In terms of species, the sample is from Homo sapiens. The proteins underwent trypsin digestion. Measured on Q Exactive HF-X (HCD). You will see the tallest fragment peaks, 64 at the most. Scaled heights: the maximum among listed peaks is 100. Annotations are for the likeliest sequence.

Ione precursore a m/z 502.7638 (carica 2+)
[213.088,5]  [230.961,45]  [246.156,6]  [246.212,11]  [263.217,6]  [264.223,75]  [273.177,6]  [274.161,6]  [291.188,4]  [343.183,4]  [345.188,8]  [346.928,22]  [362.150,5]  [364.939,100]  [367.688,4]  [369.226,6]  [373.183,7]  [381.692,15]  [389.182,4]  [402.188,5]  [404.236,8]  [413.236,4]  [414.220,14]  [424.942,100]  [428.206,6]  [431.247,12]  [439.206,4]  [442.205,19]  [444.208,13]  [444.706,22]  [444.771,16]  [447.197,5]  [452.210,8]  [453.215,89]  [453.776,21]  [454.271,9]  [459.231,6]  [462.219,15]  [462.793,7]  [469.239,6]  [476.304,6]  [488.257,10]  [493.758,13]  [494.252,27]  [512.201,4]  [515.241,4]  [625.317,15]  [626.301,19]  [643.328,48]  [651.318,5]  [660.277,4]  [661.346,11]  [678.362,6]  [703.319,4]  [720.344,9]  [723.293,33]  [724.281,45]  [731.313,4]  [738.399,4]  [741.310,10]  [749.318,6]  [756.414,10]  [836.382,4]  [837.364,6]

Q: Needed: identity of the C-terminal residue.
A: The residue is lysine (K).

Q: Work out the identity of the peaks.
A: 246.212 y2-H2O | 264.223 y2 | 273.177 b2-H2O | 274.161 b2-NH3 | 291.188 b2 | 362.150 b6-H2O++ | 431.247 b4-H3PO4 | 453.776 prec-H3PO4++ | 476.304 y4 | 493.758 prec-H2O++ | 494.252 prec-NH3++ | 512.201 b4-NH3 | 643.328 b6-H3PO4 | 723.293 b6-H2O | 724.281 b6-NH3 | 741.310 b6 | 756.414 b7-H3PO4 | 836.382 b7-H2O | 837.364 b7-NH3

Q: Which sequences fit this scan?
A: QR(+6)S(ph)APDLK(+4)
Estimated confidence: 99%
Other candidates: none found

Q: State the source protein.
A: Kinesin-like protein KIF1C (KIF1C, O43896), residues 1090 to 1097.

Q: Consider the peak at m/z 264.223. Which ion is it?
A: That peak, m/z 264.223, is y2: the last 2 residues (LK), charge 1+.

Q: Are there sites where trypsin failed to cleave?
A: No, none.

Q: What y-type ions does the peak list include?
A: y2 and y4.